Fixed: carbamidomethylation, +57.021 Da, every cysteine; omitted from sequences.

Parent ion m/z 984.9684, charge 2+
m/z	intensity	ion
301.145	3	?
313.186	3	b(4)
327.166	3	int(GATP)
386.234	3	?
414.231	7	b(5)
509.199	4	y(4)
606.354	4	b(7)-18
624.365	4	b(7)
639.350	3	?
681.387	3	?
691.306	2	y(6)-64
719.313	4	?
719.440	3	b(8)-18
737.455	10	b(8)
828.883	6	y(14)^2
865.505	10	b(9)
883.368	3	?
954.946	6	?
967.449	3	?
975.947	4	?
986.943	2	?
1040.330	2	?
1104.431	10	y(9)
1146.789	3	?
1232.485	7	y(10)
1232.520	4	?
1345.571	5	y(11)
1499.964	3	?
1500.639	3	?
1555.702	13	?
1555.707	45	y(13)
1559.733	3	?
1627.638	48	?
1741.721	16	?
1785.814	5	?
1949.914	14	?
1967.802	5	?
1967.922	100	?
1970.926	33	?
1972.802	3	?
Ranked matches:
* AIGATPLIQGEYM[Oxidation]VSCDK (fairly confident)
Modified residues: oxidation on M13; Formula: C84H137N21O29S2; Theoretical neutral mass: 1967.9333 Da; Mass error: -5.6 ppm; Explained intensity: 30%; Backbone bonds with an ion: 6 of 17; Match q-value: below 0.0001; From protein: Cathepsin D (ctsd, A0A8C9Y2H0); Protein positions: 344-361

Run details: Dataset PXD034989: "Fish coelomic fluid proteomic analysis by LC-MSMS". Cleaved with trypsin. Spectra from timsTOF Pro.